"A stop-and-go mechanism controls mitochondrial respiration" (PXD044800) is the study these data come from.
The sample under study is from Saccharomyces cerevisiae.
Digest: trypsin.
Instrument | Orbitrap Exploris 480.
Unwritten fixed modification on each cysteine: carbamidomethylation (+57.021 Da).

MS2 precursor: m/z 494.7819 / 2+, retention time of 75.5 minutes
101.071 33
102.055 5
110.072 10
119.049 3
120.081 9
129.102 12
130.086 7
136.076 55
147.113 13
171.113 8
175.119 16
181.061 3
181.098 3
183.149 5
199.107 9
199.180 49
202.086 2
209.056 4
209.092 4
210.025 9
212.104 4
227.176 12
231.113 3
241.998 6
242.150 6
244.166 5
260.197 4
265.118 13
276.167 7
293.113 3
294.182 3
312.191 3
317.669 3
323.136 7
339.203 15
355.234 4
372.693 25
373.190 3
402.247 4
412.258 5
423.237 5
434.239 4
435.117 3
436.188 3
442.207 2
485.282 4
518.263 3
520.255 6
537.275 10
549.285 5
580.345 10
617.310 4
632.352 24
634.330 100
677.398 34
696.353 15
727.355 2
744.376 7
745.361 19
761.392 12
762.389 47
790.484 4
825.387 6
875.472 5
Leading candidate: LIQPNFTR [very strong]
Theoretical neutral mass: 987.5502 Da
Precursor error: -0.9 ppm
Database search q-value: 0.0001
Source protein: Peroxisomal long-chain fatty acid import protein 1 (PXA2, P34230)
Location: 291-298
Organism: Saccharomyces cerevisiae
Order not fixed by the main ion series: none
Labelled peaks: 175.119 = y1, 276.167 = y2, 423.237 = y3, 537.275 = y4, 634.330 = y5, 317.669 = y5(2+), 762.389 = y6, 875.472 = y7, 227.176 = b2, 355.234 = b3, 520.255 = y4-NH3, 617.310 = y5-NH3, 744.376 = y6-H2O, 745.361 = y6-NH3, 372.693 = y6-H2O(2+), 199.180 = a2, 212.104 = int(PN), 242.150 = int(IQ), 339.203 = int(IQP), 101.071 = immonium Q, 120.081 = immonium F